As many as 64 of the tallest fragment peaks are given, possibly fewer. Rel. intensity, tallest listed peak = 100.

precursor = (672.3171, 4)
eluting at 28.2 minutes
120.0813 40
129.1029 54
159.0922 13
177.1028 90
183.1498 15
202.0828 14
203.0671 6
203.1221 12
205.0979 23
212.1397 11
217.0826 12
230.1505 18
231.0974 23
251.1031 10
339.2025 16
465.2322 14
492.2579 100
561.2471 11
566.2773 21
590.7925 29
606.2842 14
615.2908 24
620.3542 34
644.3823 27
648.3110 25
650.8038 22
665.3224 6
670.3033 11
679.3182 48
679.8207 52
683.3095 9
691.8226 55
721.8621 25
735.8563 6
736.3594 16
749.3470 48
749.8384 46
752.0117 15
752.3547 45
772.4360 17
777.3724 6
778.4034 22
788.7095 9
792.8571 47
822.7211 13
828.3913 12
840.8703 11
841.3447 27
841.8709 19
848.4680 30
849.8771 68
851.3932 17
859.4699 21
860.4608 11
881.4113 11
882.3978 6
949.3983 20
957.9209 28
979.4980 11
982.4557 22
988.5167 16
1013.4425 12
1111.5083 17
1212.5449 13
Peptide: GFTKPIQSENSDSDSNMVEKPYGR (almost certain, 99%)
Calculated monoisotopic mass: 2685.2341 Da
Bonds covered: 14 of 23
Protein match: Ankyrin repeat domain-containing protein 12 (ANKRD12, Q6UB98)
Protein positions: 5-28
Order not shown by the fragments: G1-F2, T3-I6, S15-N16, V18-E19, P21-R24
Peaks accounted for:
immonium F: 120.0813
a2: 177.1028
NS internal: 202.0828
SD internal: 203.0671
b2: 205.0979
TK-H2O internal: 212.1397
SE internal: 217.0826
TK internal: 230.1505
PIQ internal: 339.2025
y4: 492.2579
y10 2+: 590.7925
y5: 620.3542
b6: 644.3823
y11 2+: 648.3110
y12-NH3 2+: 683.3095
y12 2+: 691.8226
y13 2+: 749.3470
b7: 772.4360
y14 2+: 792.8571
y15-H2O 2+: 840.8703
y7: 848.4680
y15 2+: 849.8771
b8: 859.4699
y17-NH3 2+: 949.3983
y17 2+: 957.9209
y8: 979.4980
b9: 988.5167
y18-NH3 2+: 1013.4425

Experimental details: Source organism: Homo sapiens. Spectra were acquired by HCD fragmentation.